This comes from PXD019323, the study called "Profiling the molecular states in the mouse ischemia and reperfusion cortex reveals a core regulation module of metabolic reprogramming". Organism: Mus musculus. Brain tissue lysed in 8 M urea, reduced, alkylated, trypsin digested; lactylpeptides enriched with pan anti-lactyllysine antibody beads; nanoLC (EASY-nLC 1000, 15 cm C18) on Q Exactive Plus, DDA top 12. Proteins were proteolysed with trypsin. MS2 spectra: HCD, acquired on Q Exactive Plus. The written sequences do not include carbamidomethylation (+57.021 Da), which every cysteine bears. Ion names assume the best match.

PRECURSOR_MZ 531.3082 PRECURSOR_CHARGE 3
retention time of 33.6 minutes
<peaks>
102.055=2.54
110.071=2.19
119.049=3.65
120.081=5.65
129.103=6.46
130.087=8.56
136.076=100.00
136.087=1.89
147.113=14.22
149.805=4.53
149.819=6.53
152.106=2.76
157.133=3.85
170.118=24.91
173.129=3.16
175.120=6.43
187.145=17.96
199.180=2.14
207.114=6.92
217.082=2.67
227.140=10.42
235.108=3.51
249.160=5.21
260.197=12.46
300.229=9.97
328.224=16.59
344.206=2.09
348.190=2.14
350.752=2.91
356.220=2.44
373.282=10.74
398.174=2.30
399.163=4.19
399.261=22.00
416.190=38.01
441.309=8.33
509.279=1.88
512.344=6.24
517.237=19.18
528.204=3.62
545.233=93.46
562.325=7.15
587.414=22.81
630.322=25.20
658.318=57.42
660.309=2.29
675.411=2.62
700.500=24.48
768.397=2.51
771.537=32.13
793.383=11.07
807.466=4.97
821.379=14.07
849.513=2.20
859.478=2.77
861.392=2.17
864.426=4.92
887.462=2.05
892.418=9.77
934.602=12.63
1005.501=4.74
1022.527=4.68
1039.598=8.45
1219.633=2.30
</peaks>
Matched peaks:
147.113 y1 +K
260.197 y2 +L
373.282 y3 +I
187.145 y3(2+)
587.414 y4 +K(+86.04)
700.500 y5 +I
350.752 y5(2+)
771.537 y6 +A
934.602 y7 +Y
416.190 b4
545.233 b5 +E
658.318 b6 +L
821.379 b7 +Y
892.418 b8 +A
1005.501 b9 +I
1219.633 b10 +K(+86.04)
129.103 y1-H2O
130.087 y1-NH3
399.163 b4-NH3
528.204 b5-NH3
517.237 a5
630.322 a6
793.383 a7
864.426 a8
207.114 YA-CO internal
235.108 YA internal
300.229 IK(+86.04)-CO internal
328.224 IK(+86.04) internal
348.190 LYA internal
399.261 AIK(+86.04) internal
441.309 IK(+86.04)I internal
512.344 AIK(+86.04)I internal
562.325 YAIK(+86.04) internal
102.055 E immonium
136.076 Y immonium
Best match: RGSDELYAIK(+86.04)ILK
P(correct): 0.90
Modifications: hydroxyisobutyrylation on K10
Elemental formula: C72H122N18O22
Error: +2.9 ppm
Explained intensity: 83%
Bonds covered: 9 of 12
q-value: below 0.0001
Protein's organism: Mus musculus
Observed mass: 1590.903 Da